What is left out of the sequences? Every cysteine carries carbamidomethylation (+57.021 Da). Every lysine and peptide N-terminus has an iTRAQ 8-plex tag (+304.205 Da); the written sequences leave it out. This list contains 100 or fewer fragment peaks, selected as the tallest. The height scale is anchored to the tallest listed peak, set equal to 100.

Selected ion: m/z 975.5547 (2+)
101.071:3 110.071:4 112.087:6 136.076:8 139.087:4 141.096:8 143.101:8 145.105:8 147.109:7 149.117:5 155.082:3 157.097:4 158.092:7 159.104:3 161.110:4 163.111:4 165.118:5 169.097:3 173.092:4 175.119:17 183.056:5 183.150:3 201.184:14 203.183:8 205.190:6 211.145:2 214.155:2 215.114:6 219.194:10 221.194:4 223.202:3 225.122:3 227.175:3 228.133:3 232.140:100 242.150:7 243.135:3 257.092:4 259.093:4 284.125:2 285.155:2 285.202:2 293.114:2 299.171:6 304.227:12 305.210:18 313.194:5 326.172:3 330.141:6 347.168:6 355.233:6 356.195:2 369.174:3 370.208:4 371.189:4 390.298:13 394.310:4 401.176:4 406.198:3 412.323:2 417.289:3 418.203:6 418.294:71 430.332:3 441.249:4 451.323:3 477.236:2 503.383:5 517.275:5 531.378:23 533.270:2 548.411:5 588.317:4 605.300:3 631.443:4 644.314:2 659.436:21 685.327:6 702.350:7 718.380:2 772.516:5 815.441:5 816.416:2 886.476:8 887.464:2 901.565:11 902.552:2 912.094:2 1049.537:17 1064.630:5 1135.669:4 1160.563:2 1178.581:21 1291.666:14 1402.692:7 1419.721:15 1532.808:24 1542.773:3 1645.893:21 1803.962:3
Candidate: LLQIEYALNAVAN[Deamidated]GR, probability 99%
Monoisotopic mass: 1949.0889 Da | Error: +3.1 ppm | Matched intensity: 69% | Species: Phaeodactylum tricornutum | Neutral mass: 1949.095 Da | Residues the ladder does not order: none
Peak identities: 101.07 Imm-Q, 112.09 Imm-R-NH3, 136.08 Imm-Y, 158.09 y1-NH3, 175.12 y1, 214.16 int(LQ-CO), 215.11 y2-NH3, 225.12 int(IE-H2O), 228.13 int(LN), 232.14 y2, 242.15 int(LQ), 243.14 int(IE), 285.16 int(NAV), 293.11 int(EY), 299.17 int(ALN), 305.21 cleaved tag, 330.14 y3-NH3, 347.17 y3, 355.23 int(LQI), 356.20 int(NAVA), 370.21 int(ALNA), 390.30 a1, 401.18 y4-NH3, 406.20 int(IEY), 418.20 y4, 418.29 b1, 477.24 int(IEYA), 503.38 a2, 517.28 y5, 531.38 b2, 588.32 y6, 631.44 a3, 659.44 b3, 685.33 y7-NH3, 702.35 y7, 772.52 b4, 815.44 y8, 886.48 y9, 901.57 b5, 1049.54 y10, 1064.63 b6, 1135.67 b7, 1160.56 y11-H2O, 1178.58 y11, 1291.67 y12, 1402.69 y13-NH3, 1419.72 y13, 1532.81 y14

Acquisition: This one is from Phaeodactylum tricornutum. Experimental condition: material: cells. The protein sample was treated with trypsin for digestion. Mass spectrometer: LTQ Orbitrap Velos.